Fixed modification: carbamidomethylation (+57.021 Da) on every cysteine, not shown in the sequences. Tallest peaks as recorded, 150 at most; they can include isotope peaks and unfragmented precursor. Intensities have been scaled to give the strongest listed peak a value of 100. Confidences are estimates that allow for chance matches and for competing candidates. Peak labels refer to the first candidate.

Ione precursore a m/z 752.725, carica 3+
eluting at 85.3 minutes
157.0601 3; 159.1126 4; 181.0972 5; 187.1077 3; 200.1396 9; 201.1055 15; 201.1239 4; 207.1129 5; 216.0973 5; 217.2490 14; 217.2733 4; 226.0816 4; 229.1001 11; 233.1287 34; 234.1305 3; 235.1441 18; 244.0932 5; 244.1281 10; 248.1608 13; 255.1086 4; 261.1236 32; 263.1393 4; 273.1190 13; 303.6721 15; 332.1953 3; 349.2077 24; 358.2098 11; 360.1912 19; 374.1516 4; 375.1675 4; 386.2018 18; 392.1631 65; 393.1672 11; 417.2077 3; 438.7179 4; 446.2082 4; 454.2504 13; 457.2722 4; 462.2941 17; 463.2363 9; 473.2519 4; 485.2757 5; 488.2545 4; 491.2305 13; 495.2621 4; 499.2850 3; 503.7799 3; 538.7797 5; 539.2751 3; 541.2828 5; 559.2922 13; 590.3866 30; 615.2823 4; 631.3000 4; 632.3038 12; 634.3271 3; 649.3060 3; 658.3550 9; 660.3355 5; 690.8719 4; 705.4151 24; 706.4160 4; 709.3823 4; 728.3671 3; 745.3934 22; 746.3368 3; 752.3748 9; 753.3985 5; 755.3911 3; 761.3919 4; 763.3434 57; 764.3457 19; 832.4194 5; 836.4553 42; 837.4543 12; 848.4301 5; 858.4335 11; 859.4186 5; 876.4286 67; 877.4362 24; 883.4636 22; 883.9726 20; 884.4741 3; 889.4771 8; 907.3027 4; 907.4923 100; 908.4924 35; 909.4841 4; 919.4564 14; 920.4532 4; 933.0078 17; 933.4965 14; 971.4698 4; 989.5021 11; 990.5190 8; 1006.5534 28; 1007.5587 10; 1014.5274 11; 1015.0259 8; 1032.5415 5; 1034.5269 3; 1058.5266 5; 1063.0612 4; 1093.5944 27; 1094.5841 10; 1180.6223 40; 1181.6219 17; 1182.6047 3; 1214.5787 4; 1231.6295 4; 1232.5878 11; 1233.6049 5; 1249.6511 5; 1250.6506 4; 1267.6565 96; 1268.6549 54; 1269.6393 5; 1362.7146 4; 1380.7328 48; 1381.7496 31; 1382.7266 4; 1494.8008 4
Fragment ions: {"248.1608": "y2 +TK", "349.2077": "y3 +T", "462.2941": "y4 +I", "590.3866": "y5 +K", "705.4151": "y6 +D", "836.4553": "y7 +M", "907.4923": "y8 +A", "454.2504": "y8 2+", "1006.5534": "y9 +V", "503.7799": "y9 2+", "1093.5944": "y10 +S", "1180.6223": "y11 +S", "1267.6565": "y12 +S", "634.3271": "y12 2+", "1380.7328": "y13 +L", "690.8719": "y13 2+", "883.4636": "y17 2+", "933.0078": "y18 2+ +V", "1014.5274": "y19 2+ +Y", "1063.0612": "y20 2+ +P", "229.1001": "b2 +MP", "392.1631": "b3 +Y", "491.2305": "b4 +V", "649.3060": "b6 +GT", "763.3434": "b7 +N", "876.4286": "b8 +I", "989.5021": "b9 +L", "889.4771": "y8-H2O", "495.2621": "y9-NH3 2+", "538.7797": "y10-NH3 2+", "1249.6511": "y12-H2O", "1362.7146": "y13-H2O", "374.1516": "b3-H2O", "631.3000": "b6-H2O", "1058.5266": "b10-H2O", "1232.5878": "b12-H2O", "201.1055": "a2", "463.2363": "a4", "848.4301": "a8", "159.1126": "SV-CO internal", "187.1077": "SV internal", "201.1239": "LS internal", "216.0973": "TN internal", "233.1287": "PY-CO internal", "235.1441": "YV-CO internal", "244.1281": "DK internal", "255.1086": "GTN-H2O internal", "261.1236": "PY internal", "263.1393": "YV internal", "273.1190": "GTN internal", "360.1912": "PYV internal", "375.1675": "MDK internal", "386.2018": "GTNI internal", "446.2082": "AMDK internal", "488.2545": "MDKI internal", "632.3038": "PYVGTN internal", "234.1305": "PY-CO internal isotope", "393.1672": "b3 isotope", "706.4160": "y6 isotope", "764.3457": "b7 isotope", "837.4543": "y7 isotope", "877.4362": "b8 isotope", "883.9726": "y17 2+ isotope", "884.4741": "y17 2+ 2nd isotope", "908.4924": "y8 isotope", "1007.5587": "y9 isotope", "1015.0259": "y19 2+ isotope", "1181.6219": "y11 isotope", "1250.6506": "y12-H2O isotope", "1268.6549": "y12 isotope"}
Peptide call: MPYVGTNILSSSVAMDKITTK (near certain, 99%)
Mods: none
Calculated mass: 2255.1541 Da
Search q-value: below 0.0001
Protein: D-alanine--D-alanine ligase (ddl, A0AAX1JZC3)
Measured neutral mass: 2255.153 Da
Order not shown by the fragments: G5-T6, T20-K21

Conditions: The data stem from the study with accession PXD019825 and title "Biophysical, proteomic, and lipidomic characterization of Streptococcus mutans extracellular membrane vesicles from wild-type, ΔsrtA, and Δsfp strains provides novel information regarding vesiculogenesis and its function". The sample was taken from Streptococcus mutans serotype C. The sample: material: cytoplasmic membrane; medium: Terleckyj defined medium; genotype: wild type. Protein digestion was performed with trypsin. Instrument for these spectra: Q Exactive HF.